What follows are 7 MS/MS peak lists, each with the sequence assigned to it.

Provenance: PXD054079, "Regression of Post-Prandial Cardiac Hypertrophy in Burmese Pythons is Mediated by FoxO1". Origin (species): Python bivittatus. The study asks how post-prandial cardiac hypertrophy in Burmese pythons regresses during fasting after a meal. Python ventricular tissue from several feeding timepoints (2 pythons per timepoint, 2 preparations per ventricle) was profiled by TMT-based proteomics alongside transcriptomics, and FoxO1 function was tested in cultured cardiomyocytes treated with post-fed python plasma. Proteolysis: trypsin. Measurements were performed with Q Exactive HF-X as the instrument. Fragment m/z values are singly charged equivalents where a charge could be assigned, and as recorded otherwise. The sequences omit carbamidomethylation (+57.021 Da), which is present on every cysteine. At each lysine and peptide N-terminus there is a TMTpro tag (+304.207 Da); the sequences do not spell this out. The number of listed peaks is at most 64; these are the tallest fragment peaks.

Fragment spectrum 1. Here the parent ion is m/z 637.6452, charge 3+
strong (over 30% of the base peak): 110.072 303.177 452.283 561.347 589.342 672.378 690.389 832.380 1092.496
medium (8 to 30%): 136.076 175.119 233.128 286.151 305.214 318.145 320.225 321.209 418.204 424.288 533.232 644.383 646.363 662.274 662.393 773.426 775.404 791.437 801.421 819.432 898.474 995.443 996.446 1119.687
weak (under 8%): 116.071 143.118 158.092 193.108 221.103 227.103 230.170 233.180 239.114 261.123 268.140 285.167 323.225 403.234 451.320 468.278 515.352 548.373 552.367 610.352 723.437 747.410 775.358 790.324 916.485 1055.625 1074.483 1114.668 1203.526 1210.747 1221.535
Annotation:
y1 +R: 175.12
y2 +Q: 303.18
y3 +D: 418.20
y4 +D: 533.23
y5 +E: 662.27
y6 +L: 775.36
y7 +G: 832.38
y8 +Y: 995.44
y9 +P: 1092.50
y10 +E: 1221.54
b1 +F: 452.28
b2 +H: 589.34
b3 +T: 690.39
b4 +E: 819.43
b5 +P: 916.49
y1-NH3: 158.09
y2-H2O: 285.17
y2-NH3: 286.15
y9-H2O: 1074.48
y10-H2O: 1203.53
b3-H2O: 672.38
b4-H2O: 801.42
b5-H2O: 898.47
a1: 424.29
a2: 561.35
a3: 662.39
a4: 791.44
int. HT-H2O: 221.10
int. EP: 227.10
int. PY-CO: 233.13
int. HT: 239.11
int. PY: 261.12
int. PYG: 318.15
immonium H: 110.07
immonium Y: 136.08
whole tag: 305.21
Interpretation: FHTEPYGLEDDQR
Conf.: high, 99%
Other candidates: none

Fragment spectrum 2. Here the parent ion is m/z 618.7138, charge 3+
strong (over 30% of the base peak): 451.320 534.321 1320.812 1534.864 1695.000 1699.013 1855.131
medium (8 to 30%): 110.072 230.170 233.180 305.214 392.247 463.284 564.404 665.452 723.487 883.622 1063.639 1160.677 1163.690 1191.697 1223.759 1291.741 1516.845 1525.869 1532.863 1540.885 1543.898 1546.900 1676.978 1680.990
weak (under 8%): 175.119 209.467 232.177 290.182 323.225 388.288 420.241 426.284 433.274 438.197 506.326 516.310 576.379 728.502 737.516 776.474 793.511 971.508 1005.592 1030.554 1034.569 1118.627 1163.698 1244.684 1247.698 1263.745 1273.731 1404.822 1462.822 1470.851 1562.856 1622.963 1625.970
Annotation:
y1 +K: 451.32
y2 +K: 883.62
y6: 1223.76
y7 +P: 1320.81
b1 +S: 392.25
b2 +A: 463.28
b3 +A: 534.32
b8: 971.51
b3-H2O: 516.31
a3: 506.33
whole tag: 305.21
Interpretation: SAAPPGADKK
Conf.: high, 99%
Other candidates: none

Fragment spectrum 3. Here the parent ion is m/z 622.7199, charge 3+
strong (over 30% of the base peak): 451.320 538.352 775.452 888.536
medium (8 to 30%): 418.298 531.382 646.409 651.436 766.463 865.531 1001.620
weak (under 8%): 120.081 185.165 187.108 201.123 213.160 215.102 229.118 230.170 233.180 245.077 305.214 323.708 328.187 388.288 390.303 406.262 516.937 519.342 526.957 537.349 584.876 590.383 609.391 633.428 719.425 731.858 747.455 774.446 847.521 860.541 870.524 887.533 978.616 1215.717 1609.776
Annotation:
y1 +K: 451.32
y2 +S: 538.35
y3 +L: 651.44
y4 +D: 766.46
y5 +V: 865.53
y6 +I: 978.62
b1 +L: 418.30
b2 +I: 531.38
b3 +D: 646.41
b4 +E: 775.45
b5 +L: 888.54
b6 +I: 1001.62
b8 +VD: 1215.72
y3-H2O: 633.43
y5-H2O: 847.52
y7-H2O++: 537.35
b5-H2O: 870.52
a1: 390.30
a4: 747.46
a5: 860.54
int. IV-CO: 185.17
int. VD-CO: 187.11
int. LS: 201.12
int. IV: 213.16
int. VD: 215.10
int. ID: 229.12
int. DE: 245.08
int. IVD: 328.19
whole tag: 305.21
Interpretation: LIDELIVDLSK
Conf.: high, 99%
Other candidates: none

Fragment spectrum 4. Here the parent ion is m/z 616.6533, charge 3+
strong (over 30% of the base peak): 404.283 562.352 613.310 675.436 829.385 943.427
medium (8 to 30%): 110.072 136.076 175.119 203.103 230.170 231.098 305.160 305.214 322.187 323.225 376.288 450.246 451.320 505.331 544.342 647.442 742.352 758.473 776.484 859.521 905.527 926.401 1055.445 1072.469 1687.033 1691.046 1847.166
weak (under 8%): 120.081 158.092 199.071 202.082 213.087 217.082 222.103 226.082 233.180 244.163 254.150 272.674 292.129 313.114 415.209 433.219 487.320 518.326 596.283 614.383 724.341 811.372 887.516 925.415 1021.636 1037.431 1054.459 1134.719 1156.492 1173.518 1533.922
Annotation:
y1 +R: 175.12
y2 +F: 322.19
y3 +Q: 450.25
y4 +Y: 613.31
y5 +E: 742.35
y6 +S: 829.39
y7 +N: 943.43
y8 +E: 1072.47
y9 +T: 1173.52
b1 +V: 404.28
b2 +T: 505.33
b3 +G: 562.35
b4 +L: 675.44
b5 +T: 776.48
b6 +E: 905.53
y1-NH3: 158.09
y2-NH3: 305.16
y3-NH3: 433.22
y4-NH3: 596.28
y5-H2O: 724.34
y6-H2O: 811.37
y7-H2O: 925.42
y7-NH3: 926.40
y8-H2O: 1054.46
y8-NH3: 1055.45
y9-NH3: 1156.49
b2-H2O: 487.32
b3-H2O: 544.34
b5-H2O: 758.47
b6-H2O: 887.52
a1: 376.29
a4: 647.44
int. SE-H2O: 199.07
int. NS: 202.08
int. TE-CO: 203.10
int. TE-H2O: 213.09
int. SE: 217.08
int. TE: 231.10
int. YQ: 292.13
immonium F: 120.08
immonium Y: 136.08
whole tag: 305.21
Interpretation: VTGLTENSEYQFR
Conf.: high, 99%
Other candidates: none

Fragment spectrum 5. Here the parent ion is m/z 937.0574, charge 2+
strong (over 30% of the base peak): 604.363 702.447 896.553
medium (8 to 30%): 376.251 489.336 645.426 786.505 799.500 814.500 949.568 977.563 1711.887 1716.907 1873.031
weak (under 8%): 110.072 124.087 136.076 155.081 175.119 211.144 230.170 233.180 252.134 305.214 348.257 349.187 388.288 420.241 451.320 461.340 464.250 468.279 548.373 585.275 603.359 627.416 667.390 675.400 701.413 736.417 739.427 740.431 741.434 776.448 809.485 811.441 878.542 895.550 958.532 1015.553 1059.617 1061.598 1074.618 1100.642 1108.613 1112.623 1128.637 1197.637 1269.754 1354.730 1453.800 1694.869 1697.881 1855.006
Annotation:
y1 +K: 451.32
y2 +P: 548.37
y3 +P: 645.43
y4 +G: 702.45
y5 +P: 799.50
y6 +P: 896.55
y7 +Y: 1059.62
y9 +PL: 1269.75
b1 +A: 376.25
b2 +L: 489.34
b3 +D: 604.36
b4 +P: 701.41
b5 +L: 814.50
b6 +Y: 977.56
b7 +P: 1074.62
y3-H2O: 627.42
y11-H2O++: 740.43
a1: 348.26
a2: 461.34
a5: 786.51
a6: 949.57
int. PG: 155.08
int. PL: 211.14
int. PPG: 252.13
int. PPGP: 349.19
immonium Y: 136.08
whole tag: 305.21
Interpretation: ALDPLYPPGPPK
Conf.: high, 99%
Other candidates: none

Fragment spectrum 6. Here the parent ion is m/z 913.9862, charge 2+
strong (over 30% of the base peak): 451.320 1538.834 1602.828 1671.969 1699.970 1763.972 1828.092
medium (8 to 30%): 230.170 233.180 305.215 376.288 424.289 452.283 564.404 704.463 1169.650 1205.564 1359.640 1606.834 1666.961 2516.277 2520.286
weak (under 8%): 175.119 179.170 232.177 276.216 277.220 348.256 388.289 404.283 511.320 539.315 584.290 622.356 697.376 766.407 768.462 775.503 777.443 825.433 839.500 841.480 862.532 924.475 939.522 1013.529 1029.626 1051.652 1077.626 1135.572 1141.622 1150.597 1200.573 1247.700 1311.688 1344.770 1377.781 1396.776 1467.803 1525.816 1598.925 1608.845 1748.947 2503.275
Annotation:
y1 +K: 451.32
y2 +I: 564.40
y4 +GM(+15.99): 768.46
y5 +A: 839.50
y9: 1141.62
b1 +F: 452.28
b2 +S: 539.32
y4-CH4SO: 704.46
y5-CH4SO: 775.50
y6-CH4SO: 862.53
y9-CH4SO: 1077.63
y11-CH4SO: 1311.69
b3-CH4SO: 622.36
b5-CH4SO: 766.41
b7-CH4SO: 924.48
a1: 424.29
a2: 511.32
whole tag: 305.22
Interpretation: FSM(+15.99)GSASAGM(+15.99)IK
Conf.: fairly high, 90%
Other candidates: none

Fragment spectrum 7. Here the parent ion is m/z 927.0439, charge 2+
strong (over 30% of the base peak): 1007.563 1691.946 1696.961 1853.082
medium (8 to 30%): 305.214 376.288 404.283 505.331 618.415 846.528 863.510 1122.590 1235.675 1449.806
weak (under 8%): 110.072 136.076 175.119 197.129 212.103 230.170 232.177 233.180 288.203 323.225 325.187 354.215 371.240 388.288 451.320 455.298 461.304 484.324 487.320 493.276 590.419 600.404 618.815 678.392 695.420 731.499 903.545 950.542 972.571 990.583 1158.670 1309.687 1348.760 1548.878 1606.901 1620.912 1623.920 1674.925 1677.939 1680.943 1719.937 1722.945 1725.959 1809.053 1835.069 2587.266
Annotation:
y1 +R: 175.12
y3 +PV: 371.24
y4 +L: 484.32
y6 +PN: 695.42
y8 +PA: 863.51
y9 +S: 950.54
y10 +G: 1007.56
y11 +D: 1122.59
y12 +L: 1235.68
y13 +L: 1348.76
y14 +T: 1449.81
b1 +V: 404.28
b2 +T: 505.33
b3 +L: 618.42
b4 +L: 731.50
b5 +D: 846.53
b6 +G: 903.55
b7 +S: 990.58
b9 +PA: 1158.67
y3-NH3: 354.22
y6-NH3: 678.39
b2-H2O: 487.32
b3-H2O: 600.40
b7-H2O: 972.57
a1: 376.29
a3: 590.42
p: 1853.08
int. PV: 197.13
int. PN: 212.10
int. PNL: 325.19
int. PAPNL: 493.28
whole tag: 305.21
Interpretation: VTLLDGSPAPNLPVR
Conf.: high, 99%
Other candidates: none